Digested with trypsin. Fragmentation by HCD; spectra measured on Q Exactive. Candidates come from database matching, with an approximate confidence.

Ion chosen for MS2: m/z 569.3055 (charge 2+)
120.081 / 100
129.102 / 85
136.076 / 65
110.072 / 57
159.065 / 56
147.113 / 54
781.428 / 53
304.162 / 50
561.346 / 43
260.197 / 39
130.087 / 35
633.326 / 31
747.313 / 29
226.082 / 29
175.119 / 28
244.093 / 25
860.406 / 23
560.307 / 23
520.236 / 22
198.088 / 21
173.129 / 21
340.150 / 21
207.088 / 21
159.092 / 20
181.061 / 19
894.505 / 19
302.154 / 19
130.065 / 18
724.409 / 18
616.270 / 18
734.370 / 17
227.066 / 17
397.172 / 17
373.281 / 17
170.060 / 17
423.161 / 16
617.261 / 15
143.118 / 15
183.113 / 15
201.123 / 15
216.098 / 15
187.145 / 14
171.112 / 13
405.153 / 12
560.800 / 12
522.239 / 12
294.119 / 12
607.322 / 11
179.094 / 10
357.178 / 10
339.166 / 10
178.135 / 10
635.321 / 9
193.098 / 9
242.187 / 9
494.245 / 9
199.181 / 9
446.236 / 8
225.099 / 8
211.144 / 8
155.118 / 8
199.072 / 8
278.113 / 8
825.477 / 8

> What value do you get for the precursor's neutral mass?
It comes to 1136.596 Da, via (m/z − 1.00728) × 2.

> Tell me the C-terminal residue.
Lysine (K).

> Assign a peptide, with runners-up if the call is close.
1. QDLGYGMLLK, high, 99%

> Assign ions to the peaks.
129.102 = y1-H2O; 130.087 = y1-NH3; 136.076 = imm(Y); 143.118 = int. LG-CO; 147.113 = y1; 171.112 = int. LG; 216.098 = a2; 226.082 = b2-H2O; 227.066 = b2-NH3; 242.187 = y2-H2O; 244.093 = b2; 260.197 = y2; 278.113 = int. GYG; 302.154 = int. GML; 339.166 = b3-H2O; 340.150 = b3-NH3; 357.178 = b3; 373.281 = y3; 397.172 = b4-NH3; 561.346 = y5; 616.270 = b6-H2O; 617.261 = b6-NH3; 724.409 = y6; 747.313 = b7-H2O; 781.428 = y7; 894.505 = y8

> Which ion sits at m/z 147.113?
The identity of the m/z 147.113 peak is y1: the last residue (K), charge 1+.

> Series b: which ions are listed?
b2 and b3.

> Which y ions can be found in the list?
y1, y2, y3, y5, y6, y7 and y8.